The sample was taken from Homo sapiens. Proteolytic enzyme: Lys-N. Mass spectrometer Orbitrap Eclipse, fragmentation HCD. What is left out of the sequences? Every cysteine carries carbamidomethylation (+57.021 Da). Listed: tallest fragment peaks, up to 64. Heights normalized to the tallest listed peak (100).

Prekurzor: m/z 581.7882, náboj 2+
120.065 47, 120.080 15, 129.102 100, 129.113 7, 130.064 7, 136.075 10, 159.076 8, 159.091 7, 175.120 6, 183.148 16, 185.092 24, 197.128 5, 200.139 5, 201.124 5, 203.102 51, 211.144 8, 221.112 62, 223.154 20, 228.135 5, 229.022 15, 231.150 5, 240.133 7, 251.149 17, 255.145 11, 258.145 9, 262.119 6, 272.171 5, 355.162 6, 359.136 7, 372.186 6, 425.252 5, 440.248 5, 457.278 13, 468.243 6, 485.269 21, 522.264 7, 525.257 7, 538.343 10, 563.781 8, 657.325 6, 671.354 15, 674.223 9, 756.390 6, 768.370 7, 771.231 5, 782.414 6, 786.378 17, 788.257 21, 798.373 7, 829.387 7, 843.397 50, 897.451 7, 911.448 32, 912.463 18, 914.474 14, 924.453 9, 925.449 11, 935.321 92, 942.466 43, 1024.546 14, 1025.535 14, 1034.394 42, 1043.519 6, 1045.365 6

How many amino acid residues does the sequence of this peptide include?
10 residues.

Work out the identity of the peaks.
y2 = 221.112 | y2-H2O = 203.102 | b7 = 843.397 | y1 = 120.065 | b8 = 942.466 | b4 = 485.269 | b6 = 786.378 | b5 = 671.354 | a8 = 914.474 | a4 = 457.278 | b8-NH3 = 925.449 | b2 = 258.145 | b8-H2O = 924.453 | b9^2 = 522.264 | int. WDG = 359.136 | immonium W = 159.091 | b6-H2O = 768.370 | b2-H2O = 240.133 | b3 = 372.186 | b4-NH3 = 468.243 | b9 = 1043.519 | b3-NH3 = 355.162

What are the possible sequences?
1) KENIWDGVTT (confidence 0.99)

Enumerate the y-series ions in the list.
y1 and y2.

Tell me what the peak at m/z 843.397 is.
The ion b7 gives the peak at m/z 843.397; it corresponds to the first 7 residues (KENIWDG), charge 1+.